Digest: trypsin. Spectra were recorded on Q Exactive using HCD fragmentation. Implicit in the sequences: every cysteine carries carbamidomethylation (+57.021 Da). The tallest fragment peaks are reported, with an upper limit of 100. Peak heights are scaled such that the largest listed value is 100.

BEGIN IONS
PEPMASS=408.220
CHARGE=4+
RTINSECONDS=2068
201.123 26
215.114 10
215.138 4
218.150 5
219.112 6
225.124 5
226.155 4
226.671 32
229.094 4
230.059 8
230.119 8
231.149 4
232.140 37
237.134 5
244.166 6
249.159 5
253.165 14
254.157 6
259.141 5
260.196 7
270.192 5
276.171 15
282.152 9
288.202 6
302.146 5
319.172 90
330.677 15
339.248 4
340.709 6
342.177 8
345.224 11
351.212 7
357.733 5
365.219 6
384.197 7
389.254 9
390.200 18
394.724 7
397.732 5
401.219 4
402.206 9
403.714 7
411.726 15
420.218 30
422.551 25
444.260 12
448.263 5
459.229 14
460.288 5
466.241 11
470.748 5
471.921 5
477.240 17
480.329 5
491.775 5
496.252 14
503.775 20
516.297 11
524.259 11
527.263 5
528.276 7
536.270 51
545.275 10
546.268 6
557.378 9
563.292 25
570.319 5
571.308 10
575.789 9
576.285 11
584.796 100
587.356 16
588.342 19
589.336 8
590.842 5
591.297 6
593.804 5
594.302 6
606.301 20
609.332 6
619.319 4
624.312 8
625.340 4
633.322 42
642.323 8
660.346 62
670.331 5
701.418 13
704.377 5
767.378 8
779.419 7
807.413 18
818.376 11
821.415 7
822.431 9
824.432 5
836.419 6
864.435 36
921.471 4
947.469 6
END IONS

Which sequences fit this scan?
AFKPPPRPDFGTSGR
Confidence: 99%

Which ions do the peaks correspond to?
232.140 -> y2, 319.172 -> y3, 420.218 -> y4, 477.240 -> y5, 624.312 -> y6, 545.275 -> y10++, 593.804 -> y11++, 642.323 -> y12++, 219.112 -> b2, 444.260 -> b4, 397.732 -> b7++, 503.775 -> b9++, 215.114 -> y2-NH3, 302.146 -> y3-NH3, 402.206 -> y4-H2O, 459.229 -> y5-H2O, 230.119 -> y5-H2O++, 606.301 -> y6-H2O, 818.376 -> y8-H2O, 536.270 -> y10-H2O++, 584.796 -> y11-H2O++, 633.322 -> y12-H2O++, 403.714 -> p-H2O++++, 226.155 -> int(KP), 276.171 -> int(FK), 351.212 -> int(PPR), 448.263 -> int(PPPR), 466.241 -> int(PRPD), 563.292 -> int(PPRPD), 660.346 -> int(PPPRPD), 670.331 -> int(PRPDFG), 594.302 -> y11++ 13C

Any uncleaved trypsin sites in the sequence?
No, none.